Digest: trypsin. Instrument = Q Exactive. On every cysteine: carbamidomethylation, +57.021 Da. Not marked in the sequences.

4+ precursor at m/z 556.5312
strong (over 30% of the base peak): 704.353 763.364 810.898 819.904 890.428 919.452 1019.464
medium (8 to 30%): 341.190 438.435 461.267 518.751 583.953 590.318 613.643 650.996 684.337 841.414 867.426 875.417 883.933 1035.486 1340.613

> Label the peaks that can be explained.
461.267 y4
590.318 y5 +E
704.353 y6 +N
890.428 y8 +GE
1019.464 y9 +E
1340.613 y12 +YSA
763.364 y14++ +GK
819.904 y15++ +L
883.933 y16++ +Q
919.452 y17++ +A
650.996 y18+++ +L
810.898 y15-H2O++
875.417 y16-NH3++

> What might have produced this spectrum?
ANSLAQLGKYSAEGENEDAKK - secure